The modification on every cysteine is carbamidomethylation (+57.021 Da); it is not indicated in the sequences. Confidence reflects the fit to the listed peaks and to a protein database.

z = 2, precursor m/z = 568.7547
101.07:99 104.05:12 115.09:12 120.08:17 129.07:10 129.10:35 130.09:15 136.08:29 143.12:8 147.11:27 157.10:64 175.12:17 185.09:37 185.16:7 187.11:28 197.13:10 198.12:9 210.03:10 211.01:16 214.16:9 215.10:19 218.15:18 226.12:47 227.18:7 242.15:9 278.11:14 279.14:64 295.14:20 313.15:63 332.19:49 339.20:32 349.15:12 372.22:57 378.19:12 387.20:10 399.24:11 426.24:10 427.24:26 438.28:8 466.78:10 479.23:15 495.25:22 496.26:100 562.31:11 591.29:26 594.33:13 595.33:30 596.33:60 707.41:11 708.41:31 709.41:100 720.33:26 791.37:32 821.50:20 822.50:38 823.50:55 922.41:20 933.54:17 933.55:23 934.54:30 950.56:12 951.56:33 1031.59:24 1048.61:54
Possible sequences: {"DVMAEGFPDR": "90%"}
Elemental formula: C48H73N13O17S | Theoretical neutral mass: 1135.4968 Da | Mass error: -1.7 ppm | Order not fixed by the main ion series: D1-V2, G6-F7, P8-D9
Marked peaks:
101.07 99 n/a
104.05 12 imm. M
115.09 12 n/a
120.08 17 imm. F
129.07 10 n/a
129.10 35 n/a
130.09 15 n/a
136.08 29 n/a
143.12 8 n/a
147.11 27 n/a
157.10 64 n/a
175.12 17 y(1)
185.09 37 n/a
185.16 7 n/a
187.11 28 a(2)
197.13 10 n/a
198.12 9 n/a
210.03 10 n/a
211.01 16 n/a
214.16 9 n/a
215.10 19 b(2)
218.15 18 n/a
226.12 47 n/a
227.18 7 n/a
242.15 9 n/a
278.11 14 n/a
279.14 64 n/a
295.14 20 n/a
313.15 63 n/a
332.19 49 n/a
339.20 32 n/a
349.15 12 n/a
372.22 57 n/a
378.19 12 n/a
387.20 10 y(3)
399.24 11 n/a
426.24 10 n/a
427.24 26 n/a
438.28 8 n/a
466.78 10 n/a
479.23 15 n/a
495.25 22 n/a
496.26 100 n/a
562.31 11 n/a
591.29 26 y(5)
594.33 13 n/a
595.33 30 n/a
596.33 60 n/a
707.41 11 n/a
708.41 31 n/a
709.41 100 n/a
720.33 26 y(6)
791.37 32 y(7)
821.50 20 n/a
822.50 38 n/a
823.50 55 n/a
922.41 20 y(8)
933.54 17 n/a
933.55 23 n/a
934.54 30 n/a
950.56 12 n/a
951.56 33 n/a
1031.59 24 n/a
1048.61 54 n/a

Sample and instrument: The protease here was trypsin. Charge deconvolution was applied to those fragments whose charge was readable.